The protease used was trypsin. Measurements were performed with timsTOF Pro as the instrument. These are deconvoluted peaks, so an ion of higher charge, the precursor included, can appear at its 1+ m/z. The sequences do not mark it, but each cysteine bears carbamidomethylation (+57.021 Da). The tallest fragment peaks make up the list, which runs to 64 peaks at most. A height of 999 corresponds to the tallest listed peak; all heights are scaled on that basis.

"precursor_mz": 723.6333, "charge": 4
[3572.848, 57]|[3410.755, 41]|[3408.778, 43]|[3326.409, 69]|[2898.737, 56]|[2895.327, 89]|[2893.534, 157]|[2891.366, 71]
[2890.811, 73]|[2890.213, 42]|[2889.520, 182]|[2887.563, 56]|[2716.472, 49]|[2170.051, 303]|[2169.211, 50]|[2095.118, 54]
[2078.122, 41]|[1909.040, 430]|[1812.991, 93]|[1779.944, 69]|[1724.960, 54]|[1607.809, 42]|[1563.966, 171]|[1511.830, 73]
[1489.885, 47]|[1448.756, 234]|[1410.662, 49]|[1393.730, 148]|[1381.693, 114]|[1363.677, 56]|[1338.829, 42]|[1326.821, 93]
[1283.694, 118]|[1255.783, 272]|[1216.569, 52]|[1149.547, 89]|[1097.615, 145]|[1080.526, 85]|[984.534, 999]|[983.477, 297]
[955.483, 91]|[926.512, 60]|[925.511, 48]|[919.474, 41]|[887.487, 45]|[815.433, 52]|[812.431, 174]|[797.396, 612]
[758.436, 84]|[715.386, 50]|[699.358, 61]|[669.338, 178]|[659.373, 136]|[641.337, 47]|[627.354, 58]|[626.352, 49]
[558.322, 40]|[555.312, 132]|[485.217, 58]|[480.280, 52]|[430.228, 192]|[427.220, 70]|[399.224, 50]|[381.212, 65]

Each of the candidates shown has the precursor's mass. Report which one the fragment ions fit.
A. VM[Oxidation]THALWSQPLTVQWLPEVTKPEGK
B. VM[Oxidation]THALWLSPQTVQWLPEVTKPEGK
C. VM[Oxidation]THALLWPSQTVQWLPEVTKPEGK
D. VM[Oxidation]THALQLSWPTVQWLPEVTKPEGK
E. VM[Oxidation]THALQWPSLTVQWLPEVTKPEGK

Result: E, VM[Oxidation]THALQWPSLTVQWLPEVTKPEGK. Series b and y, matched ions: 12 for A, 11 for B, 11 for C, 13 for D and 17 for E.

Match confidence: probable, 95%
Matched peaks:
y9	984.534
b7	797.396
y17	1909.040
b8	983.477
y4	430.228
b6	669.338
y12-H2O	1393.730
y10	1097.615
y6	659.373
internal PEVTK	555.312
y11	1283.694
b12	1381.693
a8	955.483
b10-H2O	1149.547
b9	1080.526
y7	758.436
internal PEVT	427.220
b4	485.217
b12-H2O	1363.677
y18	2095.118
y15	1724.960
internal PSLT	399.224
internal PSLTVQ	626.352
y8	887.487
b8-CH4SO	919.474
y5	558.322